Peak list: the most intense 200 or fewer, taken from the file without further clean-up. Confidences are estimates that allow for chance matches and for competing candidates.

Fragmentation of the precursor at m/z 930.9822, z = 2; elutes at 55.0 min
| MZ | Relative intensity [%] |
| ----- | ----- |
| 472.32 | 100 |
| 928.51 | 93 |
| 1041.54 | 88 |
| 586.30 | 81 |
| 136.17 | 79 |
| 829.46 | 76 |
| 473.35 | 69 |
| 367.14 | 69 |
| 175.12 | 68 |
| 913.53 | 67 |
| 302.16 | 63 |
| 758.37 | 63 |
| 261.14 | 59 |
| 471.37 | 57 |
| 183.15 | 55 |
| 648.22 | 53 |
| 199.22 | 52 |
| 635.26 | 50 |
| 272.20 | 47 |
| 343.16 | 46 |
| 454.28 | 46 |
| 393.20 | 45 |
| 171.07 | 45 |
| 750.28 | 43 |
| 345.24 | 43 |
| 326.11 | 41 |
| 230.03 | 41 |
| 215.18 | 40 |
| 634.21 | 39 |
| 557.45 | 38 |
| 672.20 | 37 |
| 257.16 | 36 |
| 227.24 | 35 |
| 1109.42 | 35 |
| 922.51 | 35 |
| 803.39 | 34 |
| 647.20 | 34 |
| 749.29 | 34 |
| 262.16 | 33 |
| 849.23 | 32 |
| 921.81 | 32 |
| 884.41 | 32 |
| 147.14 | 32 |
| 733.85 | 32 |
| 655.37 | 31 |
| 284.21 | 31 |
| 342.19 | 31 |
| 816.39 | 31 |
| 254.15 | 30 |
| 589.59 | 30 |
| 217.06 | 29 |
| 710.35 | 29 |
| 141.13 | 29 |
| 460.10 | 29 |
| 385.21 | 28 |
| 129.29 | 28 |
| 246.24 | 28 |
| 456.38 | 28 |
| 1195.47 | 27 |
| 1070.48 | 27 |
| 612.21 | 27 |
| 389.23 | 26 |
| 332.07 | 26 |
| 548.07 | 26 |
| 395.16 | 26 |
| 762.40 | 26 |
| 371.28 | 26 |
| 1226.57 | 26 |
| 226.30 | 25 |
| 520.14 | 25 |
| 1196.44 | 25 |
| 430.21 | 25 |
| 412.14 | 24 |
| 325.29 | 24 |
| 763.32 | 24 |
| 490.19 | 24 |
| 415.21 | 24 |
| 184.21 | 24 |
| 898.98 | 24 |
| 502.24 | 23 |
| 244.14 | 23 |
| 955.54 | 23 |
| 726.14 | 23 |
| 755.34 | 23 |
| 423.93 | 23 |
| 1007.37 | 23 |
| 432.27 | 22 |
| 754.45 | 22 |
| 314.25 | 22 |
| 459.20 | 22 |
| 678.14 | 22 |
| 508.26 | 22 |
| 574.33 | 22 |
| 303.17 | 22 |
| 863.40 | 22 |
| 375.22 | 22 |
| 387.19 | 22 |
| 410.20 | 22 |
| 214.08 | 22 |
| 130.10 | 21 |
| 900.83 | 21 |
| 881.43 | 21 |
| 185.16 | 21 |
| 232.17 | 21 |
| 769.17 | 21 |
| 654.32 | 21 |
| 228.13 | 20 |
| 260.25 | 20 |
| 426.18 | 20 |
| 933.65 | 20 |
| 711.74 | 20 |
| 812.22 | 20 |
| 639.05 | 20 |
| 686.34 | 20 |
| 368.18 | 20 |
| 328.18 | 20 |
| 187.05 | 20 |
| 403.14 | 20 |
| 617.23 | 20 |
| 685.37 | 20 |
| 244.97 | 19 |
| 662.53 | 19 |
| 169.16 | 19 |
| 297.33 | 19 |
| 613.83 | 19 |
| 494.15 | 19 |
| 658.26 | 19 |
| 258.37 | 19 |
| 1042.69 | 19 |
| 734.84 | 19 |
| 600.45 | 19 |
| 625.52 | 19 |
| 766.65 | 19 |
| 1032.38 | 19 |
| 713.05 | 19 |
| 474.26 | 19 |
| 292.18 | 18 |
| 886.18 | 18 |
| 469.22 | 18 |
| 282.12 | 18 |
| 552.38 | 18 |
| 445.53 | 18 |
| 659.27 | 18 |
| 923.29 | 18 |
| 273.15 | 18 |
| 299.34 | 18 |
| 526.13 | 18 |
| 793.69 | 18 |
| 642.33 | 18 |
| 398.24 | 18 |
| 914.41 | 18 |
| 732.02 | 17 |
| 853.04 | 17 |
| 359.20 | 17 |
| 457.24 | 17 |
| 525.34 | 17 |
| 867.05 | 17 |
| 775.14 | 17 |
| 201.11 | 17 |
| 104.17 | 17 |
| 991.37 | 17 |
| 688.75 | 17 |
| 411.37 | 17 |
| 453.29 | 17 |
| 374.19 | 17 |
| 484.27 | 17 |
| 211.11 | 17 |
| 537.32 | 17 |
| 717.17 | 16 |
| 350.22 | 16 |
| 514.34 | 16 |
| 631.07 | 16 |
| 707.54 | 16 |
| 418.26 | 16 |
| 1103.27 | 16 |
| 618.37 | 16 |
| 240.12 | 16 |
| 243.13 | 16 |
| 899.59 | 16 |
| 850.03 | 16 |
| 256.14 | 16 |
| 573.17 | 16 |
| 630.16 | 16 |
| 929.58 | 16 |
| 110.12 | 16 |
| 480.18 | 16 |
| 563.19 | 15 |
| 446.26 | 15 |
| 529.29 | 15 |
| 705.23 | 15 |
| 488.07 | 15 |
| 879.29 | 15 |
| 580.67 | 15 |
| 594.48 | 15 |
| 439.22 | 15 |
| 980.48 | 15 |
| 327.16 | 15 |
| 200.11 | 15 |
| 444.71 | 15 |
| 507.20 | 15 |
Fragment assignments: 928.51 y9+, 1041.54 y10+, 586.30 y5+, 136.17 imm. Y, 829.46 y8+, 175.12 y1+, 758.37 y7+, 635.26 b5+, 393.20 b3+, 345.24 y3+, 230.03 b2+, 921.81 precursor-H2O++, 816.39 y14++, 214.08 y2-H2O+, 232.17 y2+, 328.18 y3-NH3+, 617.23 b5-H2O+, 1042.69 y10+ isotope, 929.58 y9+ isotope
Matches:
#1 NDYQNK(cam)IVAGDQIIGR | likely

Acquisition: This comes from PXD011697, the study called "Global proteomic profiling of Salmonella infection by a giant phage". Sampled organism(s): Salmonella phage SPN3US. Sample conditions: material: cells; medium: M9CA medium with glucose. The peptides result from digestion with trypsin. The instrument used was Orbitrap Fusion Lumos. Fragment tolerance: 0.5 m/z.